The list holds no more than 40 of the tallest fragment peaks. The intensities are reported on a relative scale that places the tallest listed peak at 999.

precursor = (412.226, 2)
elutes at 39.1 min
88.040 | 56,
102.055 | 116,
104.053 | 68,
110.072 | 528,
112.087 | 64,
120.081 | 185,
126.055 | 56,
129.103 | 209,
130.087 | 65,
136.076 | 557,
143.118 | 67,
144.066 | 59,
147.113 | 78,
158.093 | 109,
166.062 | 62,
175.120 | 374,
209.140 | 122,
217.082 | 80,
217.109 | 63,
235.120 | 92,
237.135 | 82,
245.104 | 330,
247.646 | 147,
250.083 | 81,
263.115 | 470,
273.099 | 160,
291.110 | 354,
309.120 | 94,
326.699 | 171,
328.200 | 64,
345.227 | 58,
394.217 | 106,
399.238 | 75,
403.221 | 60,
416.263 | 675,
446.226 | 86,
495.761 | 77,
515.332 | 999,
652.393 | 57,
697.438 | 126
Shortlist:
1. (ac)-EHVAGLR	fairly confident
Modifications: acetylation on the N-terminus
Share of listed intensity explained: 56%
Cleavages seen: 5 of 6
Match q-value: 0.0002
Neutral mass: 822.437 Da
Stretches of unproven order: G5-L6
Peak assignments: 102.055 -> imm(E), 110.072 -> imm(H), 112.087 -> imm(R-NH3), 144.066 -> a1, 158.093 -> y1-NH3, 175.120 -> y1, 209.140 -> int. HV-CO, 237.135 -> int. HV, 291.110 -> b2-H2O, 309.120 -> b2, 326.699 -> y6^2, 328.200 -> y3-NH3, 345.227 -> y3, 399.238 -> y4-NH3, 403.221 -> precursor-H2O^2, 416.263 -> y4, 515.332 -> y5, 652.393 -> y6

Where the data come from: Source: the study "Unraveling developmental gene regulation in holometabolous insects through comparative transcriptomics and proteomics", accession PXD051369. Sample from Bombyx mori. Sample conditions: material: whole animal; time: pupa, day 3 post-pupation; stage: pupa. Protease used: trypsin. How were the spectra acquired? On Orbitrap Exploris 480, using HCD.